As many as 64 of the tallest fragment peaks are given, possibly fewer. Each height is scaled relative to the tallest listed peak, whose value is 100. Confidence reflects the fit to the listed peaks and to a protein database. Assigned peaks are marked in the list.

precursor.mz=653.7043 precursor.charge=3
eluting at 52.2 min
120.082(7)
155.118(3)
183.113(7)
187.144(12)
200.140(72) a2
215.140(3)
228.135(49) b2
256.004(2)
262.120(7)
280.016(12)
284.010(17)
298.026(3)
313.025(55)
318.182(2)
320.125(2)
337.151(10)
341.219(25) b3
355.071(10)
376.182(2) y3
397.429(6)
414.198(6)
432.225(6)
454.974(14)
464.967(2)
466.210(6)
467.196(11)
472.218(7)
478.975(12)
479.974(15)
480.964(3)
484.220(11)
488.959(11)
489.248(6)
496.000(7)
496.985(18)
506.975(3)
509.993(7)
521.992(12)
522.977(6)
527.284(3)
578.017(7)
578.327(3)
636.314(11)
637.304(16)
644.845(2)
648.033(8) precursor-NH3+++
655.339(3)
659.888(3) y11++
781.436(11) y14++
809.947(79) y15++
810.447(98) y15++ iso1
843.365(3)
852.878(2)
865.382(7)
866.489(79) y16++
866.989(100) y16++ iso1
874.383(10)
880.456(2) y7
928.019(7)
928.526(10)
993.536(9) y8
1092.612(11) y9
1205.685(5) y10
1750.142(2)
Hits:
1) NLIGGADIIVIKYNVNDK (firm)
Chemical formula: C88H147N23O27
Error: +3.8 ppm
Share of listed intensity explained: 57%
Protein: Rho-related BTB domain-containing protein 3 (RHOBTB3, O94955)
Residues: 88-105
Taxon: Homo sapiens
Residues the ladder does not order: N1-L2, G5-D7, K12-V15, N16-K18

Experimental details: This one is from Homo sapiens. The protease used was trypsin. MS2 fragmentation method: HCD.